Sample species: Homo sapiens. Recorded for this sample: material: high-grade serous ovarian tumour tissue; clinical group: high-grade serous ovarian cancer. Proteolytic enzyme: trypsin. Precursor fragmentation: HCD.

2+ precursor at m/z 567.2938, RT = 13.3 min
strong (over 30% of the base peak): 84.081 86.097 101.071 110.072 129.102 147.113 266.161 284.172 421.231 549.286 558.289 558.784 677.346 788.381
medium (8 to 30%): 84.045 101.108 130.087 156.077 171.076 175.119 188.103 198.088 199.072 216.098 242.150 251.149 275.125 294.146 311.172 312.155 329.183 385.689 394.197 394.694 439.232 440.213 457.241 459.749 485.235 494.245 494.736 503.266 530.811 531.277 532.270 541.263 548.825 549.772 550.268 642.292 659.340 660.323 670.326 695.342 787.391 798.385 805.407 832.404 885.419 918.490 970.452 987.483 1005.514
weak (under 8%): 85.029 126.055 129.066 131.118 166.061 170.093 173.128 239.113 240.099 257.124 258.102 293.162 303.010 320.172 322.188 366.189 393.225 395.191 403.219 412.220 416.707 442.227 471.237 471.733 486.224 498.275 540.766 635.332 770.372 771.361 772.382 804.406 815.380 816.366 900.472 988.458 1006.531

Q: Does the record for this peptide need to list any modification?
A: None.

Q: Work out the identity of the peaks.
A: 147.113 = y1 +K, 284.172 = y2 +H, 421.231 = y3 +H, 549.286 = y4 +Q, 677.346 = y5 +Q, 805.407 = y6 +Q, 918.490 = y7 +L, 459.749 = y7(2+), 1005.514 = y8 +S, 503.266 = y8(2+), 216.098 = b2 +QS, 329.183 = b3 +L, 457.241 = b4 +Q, 987.483 = b8, 494.245 = b8(2+), 129.102 = y1-H2O, 130.087 = y1-NH3, 266.161 = y2-H2O, 403.219 = y3-H2O, 531.277 = y4-H2O, 660.323 = y5-NH3, 788.381 = y6-NH3, 394.694 = y6-NH3(2+), 198.088 = b2-H2O, 199.072 = b2-NH3, 311.172 = b3-H2O, 312.155 = b3-NH3, 439.232 = b4-H2O, 440.213 = b4-NH3, 695.342 = b6-H2O, 832.404 = b7-H2O, 416.707 = b7-H2O(2+), 970.452 = b8-NH3, 485.235 = b8-H2O(2+), 101.071 = a1, 188.103 = a2, 558.289 = precursor-H2O(2+), 558.784 = precursor-NH3(2+), 242.150 = internal-LQ, 257.124 = internal-QQ, 275.125 = internal-HH, 84.045 = imm. Q-NH3, 84.081 = imm. K-NH3, 86.097 = imm. L/I, 101.108 = imm. K, 110.072 = imm. H

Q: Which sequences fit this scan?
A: QSLQQQHHK
Match probability: 99%
Other possibilities: nothing close

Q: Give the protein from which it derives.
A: WD repeat-containing protein 46 (WDR46, O15213), residues 583 to 591.

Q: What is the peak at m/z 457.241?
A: m/z 457.241 is assigned as b4, that is, the first 4 residues (QSLQ), charge 1+.

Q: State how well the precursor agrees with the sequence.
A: The calculated m/z equals 567.2942; accordingly, the error equals -0.6 ppm.

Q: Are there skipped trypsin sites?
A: No missed cleavages.